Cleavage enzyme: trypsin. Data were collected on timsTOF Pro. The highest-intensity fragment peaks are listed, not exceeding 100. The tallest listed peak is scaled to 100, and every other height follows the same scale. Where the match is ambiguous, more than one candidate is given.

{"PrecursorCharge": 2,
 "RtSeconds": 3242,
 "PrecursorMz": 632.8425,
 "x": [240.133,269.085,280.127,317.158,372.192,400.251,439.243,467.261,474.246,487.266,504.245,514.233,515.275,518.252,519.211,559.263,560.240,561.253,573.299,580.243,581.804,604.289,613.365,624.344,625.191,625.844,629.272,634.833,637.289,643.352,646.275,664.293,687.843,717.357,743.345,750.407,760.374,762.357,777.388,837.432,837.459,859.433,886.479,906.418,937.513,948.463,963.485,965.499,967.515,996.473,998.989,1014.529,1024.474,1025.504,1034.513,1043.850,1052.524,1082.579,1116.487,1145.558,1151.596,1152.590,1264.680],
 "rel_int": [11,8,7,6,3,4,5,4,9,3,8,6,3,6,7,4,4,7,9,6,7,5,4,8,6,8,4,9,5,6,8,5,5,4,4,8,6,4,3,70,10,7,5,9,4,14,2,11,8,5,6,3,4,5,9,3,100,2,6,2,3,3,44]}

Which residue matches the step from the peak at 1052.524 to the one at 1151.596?
With a residue mass of 99.068, valine (V) matches the gap of 99.072.

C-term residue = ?
K, that is, lysine.

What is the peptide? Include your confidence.
LVSQSFDVIEK 0.99

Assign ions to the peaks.
y9 at 1052.52, y7 at 837.43, precursor at 1264.68, y8-NH3 at 948.46, y8 at 965.50, y8-H2O++ at 474.25, y9-H2O at 1034.51, y6 at 750.41, b8-NH3 at 859.43, y9-NH3++ at 518.25, y10 M+1 at 1152.59, b7 at 777.39, y10 at 1151.60, b5 at 515.28

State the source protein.
ABC transporter related (Fjoh_2200, A5FHT7), residues 38 to 48.